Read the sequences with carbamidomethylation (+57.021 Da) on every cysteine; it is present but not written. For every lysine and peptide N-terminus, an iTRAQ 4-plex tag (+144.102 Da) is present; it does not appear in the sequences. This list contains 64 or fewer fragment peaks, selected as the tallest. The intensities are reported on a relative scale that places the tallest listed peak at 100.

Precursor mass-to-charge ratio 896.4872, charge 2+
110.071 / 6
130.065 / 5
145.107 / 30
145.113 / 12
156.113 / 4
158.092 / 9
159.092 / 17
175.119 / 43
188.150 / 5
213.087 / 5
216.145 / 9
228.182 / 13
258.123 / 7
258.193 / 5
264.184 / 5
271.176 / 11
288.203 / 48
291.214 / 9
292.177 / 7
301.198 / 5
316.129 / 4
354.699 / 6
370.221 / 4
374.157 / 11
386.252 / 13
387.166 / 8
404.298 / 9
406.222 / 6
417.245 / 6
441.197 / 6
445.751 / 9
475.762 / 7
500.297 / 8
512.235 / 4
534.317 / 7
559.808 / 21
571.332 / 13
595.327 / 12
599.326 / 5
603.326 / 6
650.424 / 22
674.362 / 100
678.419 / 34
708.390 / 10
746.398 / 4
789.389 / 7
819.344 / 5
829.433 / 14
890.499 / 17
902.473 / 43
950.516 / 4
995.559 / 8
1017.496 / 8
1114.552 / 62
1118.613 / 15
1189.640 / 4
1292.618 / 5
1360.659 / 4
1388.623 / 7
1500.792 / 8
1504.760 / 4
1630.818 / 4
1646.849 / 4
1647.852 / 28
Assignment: FNKPDIDAWELR 99%
PTMs: only the fixed ones
Formula: C77[13C]6H126N20[15N]2O22
Error: +2.2 ppm
Bonds covered: 11 of 11
Protein: Cytochrome c oxidase subunit 5A, mitochondrial (Cox5a, P12787)
Cleavage: one end was not made by the enzyme
What each peak is:
- 175.119: y1
- 288.203: y2
- 417.245: y3
- 603.326: y4
- 674.362: y5
- 789.389: y6
- 902.473: y7
- 1017.496: y8
- 1114.552: y9
- 1500.792: y11
- 292.177: b1
- 406.222: b2
- 678.419: b3
- 890.499: b5
- 1118.613: b7
- 559.808: b7++
- 1189.640: b8
- 595.327: b8++
- 1504.760: b10
- 158.092: y1-NH3
- 271.176: y2-NH3
- 264.184: a1
- 650.424: a3
- 213.087: internal PD
- 258.123: internal AW
- 316.129: internal WE
- 387.166: internal AWE
- 441.197: internal PDID
- 512.235: internal PDIDA
- 599.326: internal NKPD
- 159.092: imm(W)

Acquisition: The specimen is from Mus musculus. Sample details: material: sperm; itraq mix: Cmtm4 knockout and wild type. Cleaved with trypsin. Acquired on Q Exactive.